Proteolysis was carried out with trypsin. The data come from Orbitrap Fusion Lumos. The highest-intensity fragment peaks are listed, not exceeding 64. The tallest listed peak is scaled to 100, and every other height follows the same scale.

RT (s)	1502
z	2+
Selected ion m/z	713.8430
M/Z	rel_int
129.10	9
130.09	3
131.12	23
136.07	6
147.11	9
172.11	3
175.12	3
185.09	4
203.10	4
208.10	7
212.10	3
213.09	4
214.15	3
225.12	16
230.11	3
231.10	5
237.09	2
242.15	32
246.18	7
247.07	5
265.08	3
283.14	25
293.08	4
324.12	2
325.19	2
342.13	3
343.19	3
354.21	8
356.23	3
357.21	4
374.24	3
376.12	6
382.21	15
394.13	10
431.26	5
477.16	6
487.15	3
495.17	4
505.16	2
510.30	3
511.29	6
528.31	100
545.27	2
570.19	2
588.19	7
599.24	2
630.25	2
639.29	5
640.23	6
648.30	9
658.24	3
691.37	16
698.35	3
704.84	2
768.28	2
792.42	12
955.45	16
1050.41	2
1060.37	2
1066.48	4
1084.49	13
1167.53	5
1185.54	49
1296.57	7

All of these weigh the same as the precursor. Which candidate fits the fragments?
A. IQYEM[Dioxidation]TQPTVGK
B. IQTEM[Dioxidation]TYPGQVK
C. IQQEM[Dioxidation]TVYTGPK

Answer: B
Matched ions (b and y): 3 for A, 12 for B and 3 for C.

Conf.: highly likely, 90%
Peak labels: 528.31 = y5 | 1185.54 = y10 | 242.15 = b2 | 283.14 = internal PGQ | 955.45 = y8 | 225.12 = b2-NH3 | 691.37 = y6 | 382.21 = internal PGQV | 1084.49 = y9 | 792.42 = y7 | 394.13 = internal TEM[Dioxidation] | 129.10 = y1-H2O | 147.11 = y1 | 648.30 = y11-H2O 2+ | 246.18 = y2 | 1296.57 = y11-NH3 | 376.12 = internal TEM[Dioxidation]-H2O | 511.29 = y5-NH3 | 136.07 = immonium Y | 431.26 = y4 | 231.10 = internal TE | 247.07 = internal M[Dioxidation]T-H2O | 1167.53 = y10-H2O | 293.08 = internal EM[Dioxidation] | 495.17 = internal TEM[Dioxidation]T | 1066.48 = y9-H2O | 203.10 = internal TE-CO | 357.21 = y3-NH3 | 213.09 = internal TE-H2O | 265.08 = internal M[Dioxidation]T | 374.24 = y3 | 343.19 = b3 | 130.09 = y1-NH3 | 212.10 = internal QT-H2O | 214.15 = a2 | 356.23 = y3-H2O | 230.11 = internal QT | 325.19 = b3-H2O | 704.84 = precursor-H2O 2+ | 237.09 = internal M[Dioxidation]T-CO